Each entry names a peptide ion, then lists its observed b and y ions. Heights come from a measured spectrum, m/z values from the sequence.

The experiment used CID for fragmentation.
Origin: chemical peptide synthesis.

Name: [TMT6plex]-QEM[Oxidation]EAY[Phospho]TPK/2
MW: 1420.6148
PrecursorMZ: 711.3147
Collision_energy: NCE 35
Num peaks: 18
244.166 78 y2
330.144 5 y5²⁺
345.213 32 y3
358.229 28 b1
468.183 10 y7²⁺
487.271 52 b2
532.704 10 y8²⁺
588.243 42 y4
634.307 72 b3
659.280 92 y5
763.349 62 b4
788.323 7 y6
834.386 60 b5
935.358 33 y7
1064.401 15 y8
1077.416 55 b6
1178.464 100 b7
1275.517 6 b8

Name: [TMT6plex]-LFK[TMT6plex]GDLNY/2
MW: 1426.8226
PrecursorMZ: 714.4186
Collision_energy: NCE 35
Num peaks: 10
343.254 5 b1
452.805 2 b4²⁺
490.323 2 b2
510.318 100 b5²⁺
566.860 10 b6²⁺
623.882 51 b7²⁺
938.514 3 y6
1019.629 2 b5
1085.583 7 y7
1132.713 1 b6

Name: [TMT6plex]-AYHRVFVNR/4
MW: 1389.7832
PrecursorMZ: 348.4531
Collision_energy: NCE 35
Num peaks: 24
175.119 11 y1
194.619 2 y3²⁺
253.148 18 b4³⁺
268.153 2 y4²⁺
286.171 13 b5³⁺
289.162 45 y2
301.207 41 b1
309.847 39 y7³⁺
317.687 2 y5²⁺
335.194 24 b6³⁺
364.202 4 y8³⁺
368.217 5 b7³⁺
379.219 32 b4²⁺
388.230 25 y3
395.738 60 y6²⁺
406.231 14 b8³⁺
428.753 18 b5²⁺
464.271 100 b2
502.287 62 b6²⁺
535.299 7 y4
545.799 4 y8²⁺
551.822 9 b7²⁺
601.330 1 b3
634.367 3 y5

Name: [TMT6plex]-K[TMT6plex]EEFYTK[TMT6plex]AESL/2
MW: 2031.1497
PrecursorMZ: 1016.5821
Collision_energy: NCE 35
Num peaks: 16
587.428 11 b1
716.471 11 b2
776.472 9 y5
807.479 26 b7²⁺
842.997 33 b8²⁺
845.513 13 b3
877.519 9 y6
907.519 100 b9²⁺
951.035 20 b10²⁺
992.582 7 b4
1040.583 7 y7
1155.645 8 b5
1187.651 12 y8
1256.693 3 b6
1316.694 8 y9
1445.736 10 y10

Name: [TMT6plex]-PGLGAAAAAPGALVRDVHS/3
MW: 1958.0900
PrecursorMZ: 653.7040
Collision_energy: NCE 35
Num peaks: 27
243.109 4 y2
342.177 11 y3
384.244 43 b2
457.204 1 y4
497.328 2 b3
525.788 37 y10²⁺
554.350 5 b4
561.307 5 y11²⁺
596.825 2 y12²⁺
613.305 6 y5
625.387 27 b5
632.344 2 y13²⁺
696.424 24 b6
712.374 7 y6
731.892 2 y16²⁺
751.954 5 b15²⁺
767.461 19 b7
809.467 56 b16²⁺
825.458 6 y7
838.498 19 b8
859.002 100 b17²⁺
896.495 3 y8
909.536 49 b9
953.516 6 y9
1050.569 48 y10
1121.606 3 y11
1192.643 1 y12

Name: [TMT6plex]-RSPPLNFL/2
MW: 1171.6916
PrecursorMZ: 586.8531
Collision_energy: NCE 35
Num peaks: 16
279.170 11 y2
334.208 4 b4²⁺
386.271 16 b1
390.750 9 b5²⁺
393.213 3 y3
447.772 100 b6²⁺
473.303 37 b2
506.297 7 y4
521.306 89 b7²⁺
570.356 7 b3
603.350 6 y5
700.403 64 y6
780.493 17 b5
787.435 4 y7
894.536 31 b6
1041.604 3 b7